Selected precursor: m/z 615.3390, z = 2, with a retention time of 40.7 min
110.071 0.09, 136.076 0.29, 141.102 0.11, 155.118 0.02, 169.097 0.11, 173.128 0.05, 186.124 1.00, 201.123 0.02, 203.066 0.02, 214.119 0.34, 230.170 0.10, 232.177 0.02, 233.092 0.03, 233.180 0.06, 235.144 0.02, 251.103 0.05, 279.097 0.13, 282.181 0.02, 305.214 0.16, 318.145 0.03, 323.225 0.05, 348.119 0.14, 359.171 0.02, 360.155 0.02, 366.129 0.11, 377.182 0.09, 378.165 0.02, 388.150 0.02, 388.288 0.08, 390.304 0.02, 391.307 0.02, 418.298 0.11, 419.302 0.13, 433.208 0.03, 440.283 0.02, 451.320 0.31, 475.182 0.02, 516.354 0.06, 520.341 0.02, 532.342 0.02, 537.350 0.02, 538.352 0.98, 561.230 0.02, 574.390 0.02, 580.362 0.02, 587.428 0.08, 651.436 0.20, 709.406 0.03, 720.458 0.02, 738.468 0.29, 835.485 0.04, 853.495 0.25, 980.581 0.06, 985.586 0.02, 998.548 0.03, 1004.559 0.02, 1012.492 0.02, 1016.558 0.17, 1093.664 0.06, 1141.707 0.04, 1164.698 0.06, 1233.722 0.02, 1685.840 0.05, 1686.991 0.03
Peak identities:
451.320  y1
538.352  y2
651.436  y3
738.468  y4
853.495  y5
1016.558  y6
214.119  b2
377.182  b3
520.341  y2-18
720.458  y4-18
835.485  y5-18
998.548  y6-18
359.171  b3-18
360.155  b3-17
475.182  b4-17
561.230  b5-18
186.124  a2
173.128  internal SI-28
201.123  internal SI
203.066  internal DS
251.103  internal YD-28
279.097  internal YD
348.119  internal YDS-18
366.129  internal YDS
378.165  internal VYD
136.076  Y immonium
305.214  tag ion
Likeliest peptide: NVYDSISK[TMTpro]
Confidence: very high
Not ruled out: none close
Modified residues: a TMTpro tag on K8; Theoretical neutral mass: 1228.6624 Da; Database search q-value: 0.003; Measured neutral mass: 1228.663 Da; Order taken from the database: N1-V2

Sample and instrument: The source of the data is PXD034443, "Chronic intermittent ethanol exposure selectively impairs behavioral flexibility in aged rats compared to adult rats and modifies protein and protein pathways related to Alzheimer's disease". The sample comes from Rattus norvegicus. The sample: material: hippocampus; time: aged (70 weeks old at start); tmt mix: ethanol gavage and water gavage rats; fraction: 16. The protease used was trypsin. The mass spectrometer was Q Exactive HF.